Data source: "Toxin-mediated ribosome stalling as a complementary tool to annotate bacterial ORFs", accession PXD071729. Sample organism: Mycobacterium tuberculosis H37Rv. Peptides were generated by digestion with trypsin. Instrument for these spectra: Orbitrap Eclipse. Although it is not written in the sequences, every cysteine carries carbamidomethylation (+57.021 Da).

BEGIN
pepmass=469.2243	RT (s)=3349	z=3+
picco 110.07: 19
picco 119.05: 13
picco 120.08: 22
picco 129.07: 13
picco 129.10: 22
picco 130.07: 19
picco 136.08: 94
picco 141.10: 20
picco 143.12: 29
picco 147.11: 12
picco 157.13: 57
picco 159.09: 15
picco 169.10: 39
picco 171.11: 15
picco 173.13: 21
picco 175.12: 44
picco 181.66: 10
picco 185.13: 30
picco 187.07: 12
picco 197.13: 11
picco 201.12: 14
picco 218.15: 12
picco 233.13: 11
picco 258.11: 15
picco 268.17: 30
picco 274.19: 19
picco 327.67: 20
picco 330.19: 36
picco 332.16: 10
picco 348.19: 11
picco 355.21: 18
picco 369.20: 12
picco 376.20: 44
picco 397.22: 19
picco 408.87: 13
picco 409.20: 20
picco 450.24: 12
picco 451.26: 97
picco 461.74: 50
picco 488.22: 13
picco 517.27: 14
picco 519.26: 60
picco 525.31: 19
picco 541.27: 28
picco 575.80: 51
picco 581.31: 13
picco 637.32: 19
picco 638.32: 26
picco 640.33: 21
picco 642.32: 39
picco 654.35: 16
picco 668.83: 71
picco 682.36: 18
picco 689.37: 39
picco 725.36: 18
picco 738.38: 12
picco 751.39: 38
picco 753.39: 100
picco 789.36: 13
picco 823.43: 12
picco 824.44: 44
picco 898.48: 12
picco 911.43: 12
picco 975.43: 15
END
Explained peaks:
| m/z | ion |
|---|---|
| 110.07 | immonium H |
| 129.10 | y1-18 |
| 136.08 | immonium Y |
| 147.11 | y1 |
| 159.09 | immonium W |
| 201.12 | y2-17 |
| 218.15 | y2 |
| 233.13 | a2 |
| 332.16 | b3 |
| 355.21 | y3 |
| 488.22 | y8^2 |
| 541.27 | y5 |
| 642.32 | y6 |
| 725.36 | y7-64 |
| 789.36 | y7 |
| 911.43 | y8-64 |
| 975.43 | y8 |
Suggested sequence: YPAVWM(ox)TGEHAK 99%
Modifications: oxidation on M6
Formula: C64H92N16O18S
Explained intensity: 21%
Cleavages seen: 8 of 11
Protein: Iron-sulfur cluster assembly SufBD family protein Rv1461 (Rv1461, P9WFP7)
Taxon: Mycobacterium tuberculosis
Precursor neutral mass: 1404.651 Da
Stretches of unproven order: Y1-A3, G8-E9